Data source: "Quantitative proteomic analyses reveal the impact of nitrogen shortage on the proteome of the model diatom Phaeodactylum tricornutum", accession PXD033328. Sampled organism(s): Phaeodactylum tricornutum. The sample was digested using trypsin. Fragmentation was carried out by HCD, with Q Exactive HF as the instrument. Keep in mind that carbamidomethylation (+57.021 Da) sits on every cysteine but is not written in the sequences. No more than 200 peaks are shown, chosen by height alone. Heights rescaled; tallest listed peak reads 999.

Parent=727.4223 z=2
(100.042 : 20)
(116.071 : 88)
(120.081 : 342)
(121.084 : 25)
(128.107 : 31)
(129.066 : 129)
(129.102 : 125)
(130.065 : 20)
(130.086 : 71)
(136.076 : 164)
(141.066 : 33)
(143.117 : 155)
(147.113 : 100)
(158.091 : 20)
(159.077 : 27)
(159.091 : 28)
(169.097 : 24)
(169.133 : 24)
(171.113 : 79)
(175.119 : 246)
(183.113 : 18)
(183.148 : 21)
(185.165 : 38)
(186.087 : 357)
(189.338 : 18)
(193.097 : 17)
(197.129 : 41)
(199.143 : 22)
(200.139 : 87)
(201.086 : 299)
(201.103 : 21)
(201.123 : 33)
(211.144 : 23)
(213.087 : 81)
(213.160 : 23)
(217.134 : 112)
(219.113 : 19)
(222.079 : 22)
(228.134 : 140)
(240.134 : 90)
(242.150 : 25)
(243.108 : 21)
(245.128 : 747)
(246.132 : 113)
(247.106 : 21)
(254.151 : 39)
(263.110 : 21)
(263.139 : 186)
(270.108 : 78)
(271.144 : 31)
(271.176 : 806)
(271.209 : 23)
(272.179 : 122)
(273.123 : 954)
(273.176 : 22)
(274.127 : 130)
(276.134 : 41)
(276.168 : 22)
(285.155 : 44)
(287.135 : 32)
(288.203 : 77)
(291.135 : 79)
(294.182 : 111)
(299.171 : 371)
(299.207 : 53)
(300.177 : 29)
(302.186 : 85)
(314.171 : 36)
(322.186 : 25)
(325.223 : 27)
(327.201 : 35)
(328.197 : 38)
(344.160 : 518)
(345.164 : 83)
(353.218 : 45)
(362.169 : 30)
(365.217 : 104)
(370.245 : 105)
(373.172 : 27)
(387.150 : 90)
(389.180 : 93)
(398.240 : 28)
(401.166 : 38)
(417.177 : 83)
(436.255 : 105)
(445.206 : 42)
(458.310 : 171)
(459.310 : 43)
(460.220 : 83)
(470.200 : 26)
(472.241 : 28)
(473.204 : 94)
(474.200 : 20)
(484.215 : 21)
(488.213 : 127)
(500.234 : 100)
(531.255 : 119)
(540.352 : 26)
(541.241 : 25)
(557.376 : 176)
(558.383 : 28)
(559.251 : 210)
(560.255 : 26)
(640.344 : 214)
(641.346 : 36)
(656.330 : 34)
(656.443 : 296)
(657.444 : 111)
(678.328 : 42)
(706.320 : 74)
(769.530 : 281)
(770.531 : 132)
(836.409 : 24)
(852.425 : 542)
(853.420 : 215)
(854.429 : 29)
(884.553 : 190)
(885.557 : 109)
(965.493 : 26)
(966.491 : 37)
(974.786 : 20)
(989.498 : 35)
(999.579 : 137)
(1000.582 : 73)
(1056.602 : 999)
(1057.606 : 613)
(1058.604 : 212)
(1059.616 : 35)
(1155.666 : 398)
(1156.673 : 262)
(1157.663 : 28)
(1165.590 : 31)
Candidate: AGGLVGDDIVVGIIR 0.99
Modifications: none; Calculated mass: 1452.8300 Da; Mass error: +0.0 ppm; Intensity explained: 44%; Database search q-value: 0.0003; From protein: Adenylate kinase active site lid domain-containing protein (PTTT1_LOCUS12853, A0A8J9T915); Protein's organism: Phaeodactylum tricornutum; Measured neutral mass: 1452.830 Da; Stretches of unproven order: A1-G2, G12-I13
Labelled peaks: 129.066 [b2], 158.091 [a3], 175.119 [y1], 186.087 [b3], 228.134 [GGL internal], 271.176 [y2-NH3], 272.179 [y2-NH3 isotope], 288.203 [y2], 299.171 [b4], 300.177 [b4 isotope], 327.201 [GGLV internal], 370.245 [a5], 387.150 [VGDD internal], 398.240 [b5], 401.166 [GDDI internal], 458.310 [y4], 459.310 [y4 isotope], 540.352 [y5-NH3], 557.376 [y5], 558.383 [y5 isotope], 656.443 [y6], 657.444 [y6 isotope], 769.530 [y7], 770.531 [y7 isotope], 884.553 [y8], 885.557 [y8 isotope], 999.579 [y9], 1000.582 [y9 isotope], 1056.602 [y10], 1057.606 [y10 isotope], 1058.604 [y10 2nd isotope], 1059.616 [y10 3rd isotope], 1155.666 [y11], 1156.673 [y11 isotope]